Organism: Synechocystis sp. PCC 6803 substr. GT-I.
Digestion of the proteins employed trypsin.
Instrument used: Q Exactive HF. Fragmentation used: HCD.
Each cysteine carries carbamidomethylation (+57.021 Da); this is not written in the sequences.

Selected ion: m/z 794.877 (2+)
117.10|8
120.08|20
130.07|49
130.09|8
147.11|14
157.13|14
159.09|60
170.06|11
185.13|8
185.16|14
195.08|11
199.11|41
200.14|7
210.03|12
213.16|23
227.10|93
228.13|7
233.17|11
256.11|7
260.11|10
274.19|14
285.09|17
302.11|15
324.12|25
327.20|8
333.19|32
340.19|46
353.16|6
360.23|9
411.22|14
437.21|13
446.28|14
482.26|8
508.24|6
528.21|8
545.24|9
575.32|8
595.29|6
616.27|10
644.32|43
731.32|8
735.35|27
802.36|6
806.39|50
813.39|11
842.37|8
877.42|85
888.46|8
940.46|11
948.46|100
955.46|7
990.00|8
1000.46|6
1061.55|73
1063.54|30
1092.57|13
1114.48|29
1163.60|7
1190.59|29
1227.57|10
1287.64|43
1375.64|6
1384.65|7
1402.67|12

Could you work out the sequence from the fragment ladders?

For precursor m/z 794.877 and charge 2+: neutral mass 1587.739 Da.

y-ion ladder, read starting at the C-terminus, from H2O plus a proton (19.018):
y1 147.11: +128.09 = K
y2 333.19: +186.08 = W
y3 446.28: +113.09 = L/I
y4 575.32: +129.04 = E
y5 735.35: +160.03 = C(+57.02)
y6 806.39: +71.04 = A
y7 877.42: +71.03 = A
y8 948.46: +71.04 = A
y9 1061.55: +113.09 = L/I
y10 1190.59: +129.04 = E
y11 1287.64: +97.05 = P
y12 1402.67: +115.03 = possibly D
Taking the last y ion from MH+ leaves 186.08 = W

Beginning at a proton (1.007), read the b ions from the N-terminus:
b2 302.11: +301.10 = a gap, perhaps D + W
b4 528.21: +226.10 = a gap, perhaps E + P

Putting the steps together: W<115.03>PELAAACELWK. This is not a full sequence. L stands for leucine or isoleucine, which have the same mass.

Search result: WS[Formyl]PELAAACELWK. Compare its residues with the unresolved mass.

- S[Formyl]: calculated 115.027, observed 115.03
Calculated mass 1587.739 Da; observed 1587.739 Da.

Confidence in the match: 0.90
Fragment annotation:
| m/z | ion |
|---|---|
| 130.09 | y1-17 |
| 147.11 | y1 |
| 157.13 | int(LA-28) |
| 159.09 | imm. W |
| 185.13 | int(LA) |
| 199.11 | int(PE-28) |
| 227.10 | int(PE) |
| 302.11 | b2 |
| 327.20 | int(LAAA) |
| 333.19 | y2 |
| 340.19 | int(PEL) |
| 411.22 | int(PELA) |
| 446.28 | y3 |
| 482.26 | int(PELAA) |
| 528.21 | b4 |
| 575.32 | y4 |
| 644.32 | y11^2 |
| 735.35 | y5 |
| 806.39 | y6 |
| 877.42 | y7 |
| 948.46 | y8 |
| 1061.55 | y9 |
| 1190.59 | y10 |
| 1287.64 | y11 |
| 1384.65 | y12-18 |
| 1402.67 | y12 |